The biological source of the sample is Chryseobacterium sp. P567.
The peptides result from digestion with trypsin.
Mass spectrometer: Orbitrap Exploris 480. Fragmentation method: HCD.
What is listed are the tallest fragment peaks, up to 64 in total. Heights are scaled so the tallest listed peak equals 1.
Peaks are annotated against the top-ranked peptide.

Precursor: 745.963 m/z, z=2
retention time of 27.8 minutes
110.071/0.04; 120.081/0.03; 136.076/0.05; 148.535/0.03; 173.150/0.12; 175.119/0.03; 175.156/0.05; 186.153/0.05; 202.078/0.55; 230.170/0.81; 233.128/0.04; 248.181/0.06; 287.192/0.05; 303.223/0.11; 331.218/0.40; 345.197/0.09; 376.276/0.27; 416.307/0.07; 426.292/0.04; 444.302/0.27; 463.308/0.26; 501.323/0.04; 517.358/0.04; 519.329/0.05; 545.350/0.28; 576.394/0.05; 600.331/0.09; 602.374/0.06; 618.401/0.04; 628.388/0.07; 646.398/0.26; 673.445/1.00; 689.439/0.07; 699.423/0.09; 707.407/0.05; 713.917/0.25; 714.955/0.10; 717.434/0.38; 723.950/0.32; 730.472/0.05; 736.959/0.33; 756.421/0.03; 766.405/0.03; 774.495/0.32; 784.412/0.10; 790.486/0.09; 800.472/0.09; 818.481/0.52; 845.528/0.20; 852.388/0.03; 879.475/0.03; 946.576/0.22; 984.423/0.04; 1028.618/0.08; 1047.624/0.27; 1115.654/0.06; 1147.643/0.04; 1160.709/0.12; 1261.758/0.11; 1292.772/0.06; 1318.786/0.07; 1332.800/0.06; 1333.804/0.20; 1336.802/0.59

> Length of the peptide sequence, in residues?
The peptide is 10 residues long.

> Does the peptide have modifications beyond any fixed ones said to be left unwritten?
Yes. Modification list: a TMT 6/10/11-plex tag on the N-terminus and a TMT 6/10/11-plex tag on K10.

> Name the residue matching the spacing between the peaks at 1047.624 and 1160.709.
They sit 113.085 apart, and that matches leucine or isoleucine (L/I) (residue mass 113.084).

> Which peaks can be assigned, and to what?
  230.170 whole tag
  303.223 a1
  331.218 b1
  376.276 y1
  416.307 a2
  426.292 b2-H2O
  444.302 b2
  463.308 y2
  517.358 a3
  545.350 b3
  576.394 y3
  618.401 a4
  628.388 b4-H2O
  646.398 b4
  673.445 y4
  689.439 a5
  699.423 b5-H2O
  717.434 b5
  736.959 prec-H2O²⁺
  774.495 y5
  790.486 a6
  800.472 b6-H2O
  818.481 b6
  845.528 y6
  946.576 y7
  1028.618 b8
  1047.624 y8
  1115.654 b9
  1160.709 y9

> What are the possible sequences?
(+229.16)-TLTTATPLSK(+229.16)
Conf.: 0.99
Other candidates: none close

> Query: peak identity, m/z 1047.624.
Ion: y8. m/z: 1047.624. Corresponds to the last 8 residues (TTATPLSK), charge 1+.

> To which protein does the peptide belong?
ATP synthase subunit delta (atpH, A0A1Z3W0T4, Chryseobacterium indologenes), residues 110 to 119.

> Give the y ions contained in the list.
y1, y2, y3, y4, y5, y6, y7, y8 and y9.